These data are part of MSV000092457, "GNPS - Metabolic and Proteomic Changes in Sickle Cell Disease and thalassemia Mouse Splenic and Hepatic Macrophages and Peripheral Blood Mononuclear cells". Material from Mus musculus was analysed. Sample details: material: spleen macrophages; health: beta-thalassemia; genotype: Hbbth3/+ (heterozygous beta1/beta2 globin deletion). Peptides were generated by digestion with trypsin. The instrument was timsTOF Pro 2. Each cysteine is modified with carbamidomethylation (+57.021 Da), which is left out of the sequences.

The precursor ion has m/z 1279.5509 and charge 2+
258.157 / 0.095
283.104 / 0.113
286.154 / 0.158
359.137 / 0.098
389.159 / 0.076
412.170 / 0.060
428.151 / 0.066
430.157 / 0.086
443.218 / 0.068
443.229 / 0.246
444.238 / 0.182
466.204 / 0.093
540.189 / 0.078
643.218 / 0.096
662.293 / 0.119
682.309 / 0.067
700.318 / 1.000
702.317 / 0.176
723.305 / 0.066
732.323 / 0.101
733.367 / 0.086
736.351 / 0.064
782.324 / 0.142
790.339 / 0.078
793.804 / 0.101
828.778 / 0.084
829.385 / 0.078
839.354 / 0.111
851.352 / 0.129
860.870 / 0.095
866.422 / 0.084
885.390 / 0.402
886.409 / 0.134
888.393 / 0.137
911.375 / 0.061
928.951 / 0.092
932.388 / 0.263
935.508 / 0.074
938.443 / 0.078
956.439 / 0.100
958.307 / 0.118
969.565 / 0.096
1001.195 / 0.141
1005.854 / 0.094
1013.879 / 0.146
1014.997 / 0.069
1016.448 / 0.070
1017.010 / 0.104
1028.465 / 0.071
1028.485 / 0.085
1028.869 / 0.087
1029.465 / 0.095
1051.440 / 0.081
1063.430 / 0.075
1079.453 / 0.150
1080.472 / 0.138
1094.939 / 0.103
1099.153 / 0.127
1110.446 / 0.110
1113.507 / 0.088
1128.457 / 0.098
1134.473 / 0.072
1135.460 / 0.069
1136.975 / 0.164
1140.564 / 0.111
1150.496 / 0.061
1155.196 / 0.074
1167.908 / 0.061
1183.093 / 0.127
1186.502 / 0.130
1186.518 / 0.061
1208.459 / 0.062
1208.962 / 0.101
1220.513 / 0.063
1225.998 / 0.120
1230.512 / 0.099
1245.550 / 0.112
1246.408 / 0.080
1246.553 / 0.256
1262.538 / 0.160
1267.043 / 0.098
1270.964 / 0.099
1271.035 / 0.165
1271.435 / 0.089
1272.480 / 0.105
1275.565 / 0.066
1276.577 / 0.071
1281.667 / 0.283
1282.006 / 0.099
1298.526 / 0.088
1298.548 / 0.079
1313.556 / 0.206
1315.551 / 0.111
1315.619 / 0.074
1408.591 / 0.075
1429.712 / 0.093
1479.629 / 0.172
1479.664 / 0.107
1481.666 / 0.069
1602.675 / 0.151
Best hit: WVDGSSWNFAYW[Dioxidation]AAGQPCPGGGR (prob. 40%)
What each peak is:
258.157  a2
286.154  b2
443.229  y5
700.318  y7
885.390  y9
932.388  b8
956.439  y10
1079.453  b9
1128.457  y21-NH3²⁺
1136.975  y21²⁺
1150.496  b10
1186.518  y22²⁺
1245.550  y12
1271.035  parent-NH3²⁺
1313.556  b11
1408.591  y13
1479.629  y14
1602.675  b13